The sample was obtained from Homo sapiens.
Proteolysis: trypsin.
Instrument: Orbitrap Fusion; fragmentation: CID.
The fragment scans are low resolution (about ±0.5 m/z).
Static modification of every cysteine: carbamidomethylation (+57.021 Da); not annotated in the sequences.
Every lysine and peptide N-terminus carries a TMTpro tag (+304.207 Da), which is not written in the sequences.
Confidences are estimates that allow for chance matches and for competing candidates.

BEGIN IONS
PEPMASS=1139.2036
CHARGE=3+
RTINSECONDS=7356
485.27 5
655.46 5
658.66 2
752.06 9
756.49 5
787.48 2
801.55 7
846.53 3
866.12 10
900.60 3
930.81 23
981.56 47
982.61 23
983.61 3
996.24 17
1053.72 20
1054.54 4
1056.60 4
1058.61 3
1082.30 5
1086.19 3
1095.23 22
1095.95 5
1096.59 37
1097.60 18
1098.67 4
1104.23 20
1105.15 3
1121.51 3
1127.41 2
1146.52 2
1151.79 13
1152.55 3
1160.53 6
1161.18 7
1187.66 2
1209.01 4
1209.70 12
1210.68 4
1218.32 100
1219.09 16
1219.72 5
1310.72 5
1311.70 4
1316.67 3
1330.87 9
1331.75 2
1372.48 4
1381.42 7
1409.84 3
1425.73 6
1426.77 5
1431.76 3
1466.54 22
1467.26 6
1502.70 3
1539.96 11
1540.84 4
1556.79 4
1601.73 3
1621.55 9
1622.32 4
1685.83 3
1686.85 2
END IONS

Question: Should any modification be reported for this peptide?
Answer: None.

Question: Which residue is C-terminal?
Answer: R (arginine).

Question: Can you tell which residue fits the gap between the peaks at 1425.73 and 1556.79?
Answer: The interval measures 131.06 and matches methionine (M), residue mass 131.04.

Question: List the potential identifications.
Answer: HSEELGTEEGEVEEMDTLDPQTGLFYR (0.99)

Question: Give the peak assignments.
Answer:
1218.32: b19^2
981.56: y8
1096.59: y9
930.81: b14^2
982.61: y8 13C
1466.54: b24^2
1095.23: b17-18^2
1104.23: b17^2
1053.72: b16^2
1097.60: y9 13C
996.24: b15^2
1151.79: b18-18^2
1209.70: y10
1539.96: b25^2
866.12: b13^2
752.06: b11^2
1621.55: b26^2
1330.87: b21^2
801.55: b12^2
1381.42: b22^2
1425.73: y12
1160.53: b18^2
485.27: y3
655.46: y5
1426.77: y12 13C
756.49: y6
1310.72: y11
1556.79: y13
1210.68: y10 13C
1311.70: y11 13C
1502.70: b11
1316.67: b9
900.60: b5
1058.61: b7
1409.84: b23^2
1601.73: b12
1685.83: y14
1187.66: b8
787.48: b4
1686.85: y14 13C

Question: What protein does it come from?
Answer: BRCA2-interacting transcriptional repressor EMSY (EMSY, Q7Z589), residues 914 to 940.

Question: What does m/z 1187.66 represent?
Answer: The peak at m/z 1187.66 is the ion b8, which here means the first 8 residues (HSEELGTE), charge 1+.